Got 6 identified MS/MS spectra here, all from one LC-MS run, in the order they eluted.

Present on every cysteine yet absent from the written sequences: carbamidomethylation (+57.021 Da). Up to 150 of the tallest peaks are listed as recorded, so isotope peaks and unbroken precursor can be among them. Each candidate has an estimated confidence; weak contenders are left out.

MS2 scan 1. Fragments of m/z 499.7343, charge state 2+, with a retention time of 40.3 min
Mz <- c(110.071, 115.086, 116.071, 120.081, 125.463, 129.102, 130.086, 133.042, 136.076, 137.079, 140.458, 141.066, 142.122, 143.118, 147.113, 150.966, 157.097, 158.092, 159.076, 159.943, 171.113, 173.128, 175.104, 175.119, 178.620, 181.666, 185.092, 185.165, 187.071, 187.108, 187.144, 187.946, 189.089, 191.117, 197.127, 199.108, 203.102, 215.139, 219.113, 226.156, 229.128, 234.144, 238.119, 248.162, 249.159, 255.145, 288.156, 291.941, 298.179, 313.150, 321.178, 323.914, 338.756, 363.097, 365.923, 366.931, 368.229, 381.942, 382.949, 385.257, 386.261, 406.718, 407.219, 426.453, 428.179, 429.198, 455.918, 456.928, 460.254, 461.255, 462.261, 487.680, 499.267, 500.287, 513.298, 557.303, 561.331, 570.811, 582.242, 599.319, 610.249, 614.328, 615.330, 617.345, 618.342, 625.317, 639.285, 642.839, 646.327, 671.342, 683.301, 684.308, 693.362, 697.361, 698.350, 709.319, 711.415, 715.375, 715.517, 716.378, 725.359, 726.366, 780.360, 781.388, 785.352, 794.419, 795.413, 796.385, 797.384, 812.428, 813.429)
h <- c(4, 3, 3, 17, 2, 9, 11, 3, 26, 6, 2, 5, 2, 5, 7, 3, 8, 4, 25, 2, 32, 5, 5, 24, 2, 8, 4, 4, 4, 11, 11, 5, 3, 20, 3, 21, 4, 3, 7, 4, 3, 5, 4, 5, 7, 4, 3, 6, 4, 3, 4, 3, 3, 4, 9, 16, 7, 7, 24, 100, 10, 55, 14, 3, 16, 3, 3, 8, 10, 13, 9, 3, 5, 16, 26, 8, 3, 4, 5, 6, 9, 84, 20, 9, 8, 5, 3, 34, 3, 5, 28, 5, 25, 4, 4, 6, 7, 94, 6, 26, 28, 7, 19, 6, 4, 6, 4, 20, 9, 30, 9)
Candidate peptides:
#1 AFAVCSDTK: 90%
Error: +0.2 ppm
Matched intensity: 9%
Marked peaks: 120.081 = Imm-F, 129.102 = y1-H2O, 130.086 = y1-NH3, 133.042 = Imm-C(cam), 147.113 = y1, 191.117 = a2, 219.113 = b2, 248.162 = y2, 610.249 = y5, 709.319 = y6, 780.360 = y7
Likely interfering peptide: DAPTGGDPLR [z=2] - 175.119 = y1, 187.071 = b2, 385.257 = y3, 500.287 = y4, 557.303 = y5, 614.328 = y6, 715.375 = y7, 812.428 = y8

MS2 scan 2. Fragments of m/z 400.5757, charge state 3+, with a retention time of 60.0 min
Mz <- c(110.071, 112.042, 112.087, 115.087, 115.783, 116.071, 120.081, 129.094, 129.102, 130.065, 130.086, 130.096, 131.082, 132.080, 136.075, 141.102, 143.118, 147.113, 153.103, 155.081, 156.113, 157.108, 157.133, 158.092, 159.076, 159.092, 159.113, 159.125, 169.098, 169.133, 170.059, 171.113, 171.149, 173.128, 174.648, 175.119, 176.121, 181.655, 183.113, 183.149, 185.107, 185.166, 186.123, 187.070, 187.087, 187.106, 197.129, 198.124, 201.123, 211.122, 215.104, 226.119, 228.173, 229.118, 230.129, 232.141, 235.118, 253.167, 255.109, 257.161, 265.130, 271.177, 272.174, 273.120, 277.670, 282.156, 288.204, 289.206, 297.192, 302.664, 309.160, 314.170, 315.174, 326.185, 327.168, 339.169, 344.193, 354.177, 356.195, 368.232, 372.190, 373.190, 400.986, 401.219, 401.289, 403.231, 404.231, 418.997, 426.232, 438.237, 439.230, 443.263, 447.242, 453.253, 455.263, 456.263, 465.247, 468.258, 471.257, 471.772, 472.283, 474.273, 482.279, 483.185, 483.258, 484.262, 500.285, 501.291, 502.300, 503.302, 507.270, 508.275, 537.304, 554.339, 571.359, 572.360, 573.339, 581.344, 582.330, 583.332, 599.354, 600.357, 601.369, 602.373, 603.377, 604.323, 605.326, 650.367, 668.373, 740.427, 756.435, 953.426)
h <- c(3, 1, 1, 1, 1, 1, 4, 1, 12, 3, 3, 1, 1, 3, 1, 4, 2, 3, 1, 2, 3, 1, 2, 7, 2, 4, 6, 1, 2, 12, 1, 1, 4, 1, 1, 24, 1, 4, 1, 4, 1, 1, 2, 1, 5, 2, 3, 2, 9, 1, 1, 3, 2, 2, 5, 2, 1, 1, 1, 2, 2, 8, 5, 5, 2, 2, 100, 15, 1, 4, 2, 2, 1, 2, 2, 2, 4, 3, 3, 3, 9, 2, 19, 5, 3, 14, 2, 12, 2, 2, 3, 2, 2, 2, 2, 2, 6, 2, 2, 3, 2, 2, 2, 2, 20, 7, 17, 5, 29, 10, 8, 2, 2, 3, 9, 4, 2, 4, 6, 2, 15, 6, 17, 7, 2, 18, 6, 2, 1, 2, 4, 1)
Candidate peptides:
#1 KVGTNVVVDLR: 99%
Error: +1.6 ppm
Matched intensity: 57%
Marked peaks: 112.087 = Imm-R-NH3, 131.082 = internal GT-CO, 157.108 = y1-H2O, 158.092 = y1-NH3, 159.076 = internal GT, 175.119 = y1, 176.121 = y1 13C, 201.123 = internal DL-CO, 215.104 = internal VD, 228.173 = b2, 229.118 = internal DL, 255.109 = internal GTN-H2O, 271.177 = y2-NH3, 273.120 = internal GTN, 288.204 = y2, 289.206 = y2 13C, 314.170 = internal VVD, 368.232 = b4-H2O, 372.190 = internal VGTN, 373.190 = internal VGTN 13C, 403.231 = y3, 404.231 = y3 13C, 482.279 = b5-H2O, 483.258 = b5-NH3, 484.262 = b5-NH3 13C, 500.285 = b5, 501.291 = b5 13C, 502.300 = y4, 503.302 = y4 13C, 571.359 = a6, 572.360 = a6 13C, 581.344 = b6-H2O, 582.330 = b6-NH3, 583.332 = b6-NH3 13C, 599.354 = b6, 600.357 = p(2+), 601.369 = y5, 602.373 = y5 13C, 603.377 = y5 13C2

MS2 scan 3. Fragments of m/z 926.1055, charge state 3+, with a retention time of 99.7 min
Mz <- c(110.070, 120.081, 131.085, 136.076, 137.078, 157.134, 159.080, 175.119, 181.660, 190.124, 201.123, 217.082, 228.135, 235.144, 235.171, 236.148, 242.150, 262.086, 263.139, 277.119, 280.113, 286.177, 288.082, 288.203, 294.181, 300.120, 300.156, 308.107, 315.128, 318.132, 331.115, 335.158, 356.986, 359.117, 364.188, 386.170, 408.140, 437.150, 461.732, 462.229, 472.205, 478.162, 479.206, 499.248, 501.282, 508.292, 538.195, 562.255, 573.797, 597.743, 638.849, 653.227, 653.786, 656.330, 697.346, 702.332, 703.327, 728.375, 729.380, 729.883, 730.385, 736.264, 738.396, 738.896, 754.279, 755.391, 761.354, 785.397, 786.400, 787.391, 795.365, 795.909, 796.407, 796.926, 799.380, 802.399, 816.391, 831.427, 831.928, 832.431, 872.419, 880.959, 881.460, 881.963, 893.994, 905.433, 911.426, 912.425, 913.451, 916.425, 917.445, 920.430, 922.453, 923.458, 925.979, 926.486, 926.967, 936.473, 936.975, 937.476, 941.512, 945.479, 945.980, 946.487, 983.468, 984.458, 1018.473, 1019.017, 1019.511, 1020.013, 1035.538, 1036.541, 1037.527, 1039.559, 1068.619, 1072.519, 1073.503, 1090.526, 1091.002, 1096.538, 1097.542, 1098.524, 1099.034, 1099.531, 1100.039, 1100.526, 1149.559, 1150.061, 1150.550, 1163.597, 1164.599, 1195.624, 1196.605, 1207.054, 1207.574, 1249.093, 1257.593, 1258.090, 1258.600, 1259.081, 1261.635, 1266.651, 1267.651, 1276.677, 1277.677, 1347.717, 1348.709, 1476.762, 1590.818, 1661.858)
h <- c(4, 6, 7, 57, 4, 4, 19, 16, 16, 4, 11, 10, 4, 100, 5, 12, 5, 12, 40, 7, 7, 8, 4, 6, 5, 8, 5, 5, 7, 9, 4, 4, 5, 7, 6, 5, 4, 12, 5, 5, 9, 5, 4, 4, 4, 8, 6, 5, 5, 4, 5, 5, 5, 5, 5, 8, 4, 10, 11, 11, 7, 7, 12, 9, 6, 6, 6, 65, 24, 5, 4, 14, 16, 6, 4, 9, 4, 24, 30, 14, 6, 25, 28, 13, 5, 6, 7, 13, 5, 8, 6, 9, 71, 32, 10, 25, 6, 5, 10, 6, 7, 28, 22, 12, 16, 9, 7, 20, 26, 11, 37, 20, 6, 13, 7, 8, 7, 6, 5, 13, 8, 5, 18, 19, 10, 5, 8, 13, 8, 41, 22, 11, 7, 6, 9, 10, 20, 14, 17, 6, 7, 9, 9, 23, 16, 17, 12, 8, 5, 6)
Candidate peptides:
#1 YVTDTCFEVADQALQLHGGYGYLR: 99%
Error: -0.6 ppm
Matched intensity: 71%
Marked peaks: 110.070 = Imm-H, 120.081 = Imm-F, 136.076 = Imm-Y, 137.078 = Imm-Y 13C, 175.119 = y1, 201.123 = internal VT, 217.082 = internal TD, 235.144 = a2, 236.148 = a2 13C, 242.150 = internal LQ, 262.086 = internal TC, 263.139 = b2, 277.119 = internal FE, 280.113 = internal CF-CO, 288.203 = y2, 300.120 = internal TDT-H2O, 300.156 = internal EVA, 308.107 = internal CF, 315.128 = internal ADQ, 318.132 = internal TDT, 364.188 = b3, 386.170 = internal ADQA, 437.150 = internal CFE, 461.732 = y8(2+), 478.162 = internal TDTC, 508.292 = y4, 538.195 = internal TCFE, 562.255 = b5-H2O, 573.797 = y10-NH3(2+), 638.849 = y11(2+), 728.375 = y6, 738.396 = y13(2+), 738.896 = y13(2+) 13C, 785.397 = y7, 786.400 = y7 13C, 787.391 = y14-NH3(2+), 795.909 = y14(2+), 796.407 = y14(2+) 13C, 831.427 = y15(2+), 831.928 = y15(2+) 13C, 832.431 = y15(2+) 13C2, 880.959 = y16(2+), 881.460 = y16(2+) 13C, 881.963 = y16(2+) 13C2, 905.433 = y8-NH3, 920.430 = p-NH3(3+), 922.453 = y8, 923.458 = y8 13C, 936.473 = y17-H2O(2+), 936.975 = y17-NH3(2+), 937.476 = y17-NH3(2+) 13C, 945.479 = y17(2+), 945.980 = y17(2+) 13C, 946.487 = y17(2+) 13C2, 1019.017 = y18(2+), 1019.511 = y18(2+) 13C, 1020.013 = y18(2+) 13C2, 1035.538 = y9, 1036.541 = y9 13C, 1090.526 = y19-NH3(2+), 1099.034 = y19(2+), 1099.531 = y19(2+) 13C, 1100.039 = y19(2+) 13C2, 1149.559 = y20(2+), 1150.061 = y20(2+) 13C, 1163.597 = y10, 1164.599 = y10 13C, 1207.054 = y21(2+), 1249.093 = y22-NH3(2+), 1257.593 = y22(2+), 1258.090 = y22(2+) 13C, 1258.600 = y22(2+) 13C2, 1276.677 = y11, 1277.677 = y11 13C, 1347.717 = y12, 1348.709 = y12 13C, 1590.818 = y14, 1661.858 = y15
Likely interfering peptide: DGDAILAVIAGSAVNHDGR [z=2] - 288.082 = b3, 472.205 = b5, 656.330 = b7, 755.391 = b8, 912.425 = y9, 983.468 = y10, 1195.624 = y12, 1266.651 = y13

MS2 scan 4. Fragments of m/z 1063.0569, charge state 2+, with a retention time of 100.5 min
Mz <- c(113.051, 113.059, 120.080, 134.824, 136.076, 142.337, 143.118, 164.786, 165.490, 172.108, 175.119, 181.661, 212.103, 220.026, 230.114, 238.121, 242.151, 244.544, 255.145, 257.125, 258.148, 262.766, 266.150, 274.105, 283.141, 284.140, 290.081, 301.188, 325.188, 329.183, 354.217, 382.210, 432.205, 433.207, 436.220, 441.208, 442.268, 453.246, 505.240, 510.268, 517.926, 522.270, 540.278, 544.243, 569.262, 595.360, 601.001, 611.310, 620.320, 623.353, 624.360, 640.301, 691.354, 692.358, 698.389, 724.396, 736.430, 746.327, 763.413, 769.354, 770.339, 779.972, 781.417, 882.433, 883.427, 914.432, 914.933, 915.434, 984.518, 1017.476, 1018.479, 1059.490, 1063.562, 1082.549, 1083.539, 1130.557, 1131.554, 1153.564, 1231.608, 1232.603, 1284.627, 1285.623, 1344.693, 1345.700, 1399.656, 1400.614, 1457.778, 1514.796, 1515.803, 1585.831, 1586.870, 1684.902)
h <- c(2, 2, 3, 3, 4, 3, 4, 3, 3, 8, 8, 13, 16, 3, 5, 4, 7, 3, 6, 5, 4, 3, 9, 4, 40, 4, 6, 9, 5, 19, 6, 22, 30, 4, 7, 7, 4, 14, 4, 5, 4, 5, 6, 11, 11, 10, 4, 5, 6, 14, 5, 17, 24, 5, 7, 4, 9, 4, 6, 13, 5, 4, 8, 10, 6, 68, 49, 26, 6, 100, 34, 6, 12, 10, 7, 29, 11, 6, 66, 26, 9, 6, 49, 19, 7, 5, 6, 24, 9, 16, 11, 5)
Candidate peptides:
#1 ASPGQVAGLITLPNDAFGGSPR: 99%
Error: +1.4 ppm
Matched intensity: 52%
Marked peaks: 120.080 = Imm-F, 175.119 = y1, 212.103 = internal PN, 238.121 = b3-H2O, 242.151 = internal AGL, 255.145 = y2-NH3, 283.141 = internal PGQ, 325.188 = internal LPN, 382.210 = internal PGQV, 441.208 = b5, 453.246 = internal PGQVA, 510.268 = internal PGQVAG, 522.270 = b6-H2O, 540.278 = b6, 611.310 = b7, 620.320 = y6, 691.354 = y7, 692.358 = y7 13C, 763.413 = b9-H2O, 781.417 = b9, 1017.476 = y10, 1018.479 = y10 13C, 1130.557 = y11, 1131.554 = y11 13C, 1231.608 = y12, 1232.603 = y12 13C, 1344.693 = y13, 1345.700 = y13 13C, 1457.778 = y14, 1514.796 = y15, 1515.803 = y15 13C, 1585.831 = y16, 1684.902 = y17
Likely interfering peptide: ASAVLQQVSGECEPPAYDMASLLEAHPCR [z=3] - 230.114 = b3, 329.183 = b4, 432.205 = y3, 442.268 = b5, 569.262 = y4, 640.301 = y5, 1082.549 = y9, 1284.627 = y11

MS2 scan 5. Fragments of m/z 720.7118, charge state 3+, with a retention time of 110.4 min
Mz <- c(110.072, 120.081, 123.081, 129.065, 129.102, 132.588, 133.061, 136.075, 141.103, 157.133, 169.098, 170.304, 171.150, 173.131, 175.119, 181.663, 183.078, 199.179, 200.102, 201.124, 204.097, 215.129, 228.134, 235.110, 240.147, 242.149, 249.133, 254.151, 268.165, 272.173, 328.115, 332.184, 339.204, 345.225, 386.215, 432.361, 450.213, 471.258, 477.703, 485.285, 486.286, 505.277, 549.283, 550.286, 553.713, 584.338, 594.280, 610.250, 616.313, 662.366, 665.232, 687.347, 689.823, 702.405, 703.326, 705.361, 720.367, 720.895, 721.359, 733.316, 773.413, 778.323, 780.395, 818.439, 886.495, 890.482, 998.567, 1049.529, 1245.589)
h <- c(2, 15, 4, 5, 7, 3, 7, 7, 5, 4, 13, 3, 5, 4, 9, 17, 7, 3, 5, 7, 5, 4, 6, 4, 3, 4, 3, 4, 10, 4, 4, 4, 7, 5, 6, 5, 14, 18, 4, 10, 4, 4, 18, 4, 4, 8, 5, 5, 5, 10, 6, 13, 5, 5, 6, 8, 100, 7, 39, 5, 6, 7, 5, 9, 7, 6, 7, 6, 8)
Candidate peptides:
#1 FSGGLATAIADGDSVTILPAVAGG: 90%
Error: +1.2 ppm
Matched intensity: 22%
Marked peaks: 120.081 = Imm-F, 133.061 = y2, 204.097 = y3, 228.134 = internal GGL, 235.110 = b2, 242.149 = internal GLA, 268.165 = internal PAV, 339.204 = internal PAVA, 471.258 = y6, 584.338 = y7, 616.313 = b7-H2O, 687.347 = b8-H2O, 705.361 = b8, 818.439 = b9, 1245.589 = b14-H2O

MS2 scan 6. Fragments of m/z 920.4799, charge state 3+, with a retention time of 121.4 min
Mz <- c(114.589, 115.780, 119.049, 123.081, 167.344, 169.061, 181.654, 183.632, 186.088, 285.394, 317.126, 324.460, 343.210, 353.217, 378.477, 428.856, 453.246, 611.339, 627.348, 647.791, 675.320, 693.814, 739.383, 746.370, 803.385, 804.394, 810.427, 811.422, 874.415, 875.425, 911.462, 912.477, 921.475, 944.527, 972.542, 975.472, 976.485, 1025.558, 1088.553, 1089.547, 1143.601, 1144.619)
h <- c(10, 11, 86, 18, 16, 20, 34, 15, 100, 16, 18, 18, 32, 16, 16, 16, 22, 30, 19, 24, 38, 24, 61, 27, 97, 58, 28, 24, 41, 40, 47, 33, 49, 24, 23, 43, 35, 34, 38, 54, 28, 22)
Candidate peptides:
#1 ANVPASLVEYVIMGQVLTAGAGQM[Oxidation]PAR: 90%
Error: +1.2 ppm
Matched intensity: 49%
Marked peaks: 169.061 = b2-NH3, 186.088 = b2, 317.126 = internal MGQ, 343.210 = y3, 453.246 = b5, 675.320 = y6, 739.383 = y8-CH4SO, 746.370 = y7, 803.385 = y8, 804.394 = y8 13C, 810.427 = y9-CH4SO, 874.415 = y9, 875.425 = y9 13C, 975.472 = y10, 1088.553 = y11, 1143.601 = b11

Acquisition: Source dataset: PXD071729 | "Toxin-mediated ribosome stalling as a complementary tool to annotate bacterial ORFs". Source organism: Mycobacterium tuberculosis H37Rv. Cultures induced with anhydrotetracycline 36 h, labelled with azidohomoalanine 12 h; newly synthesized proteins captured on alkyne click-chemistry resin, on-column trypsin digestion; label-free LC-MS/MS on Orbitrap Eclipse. Peptides were produced with trypsin as the protease. Measured on Orbitrap Eclipse.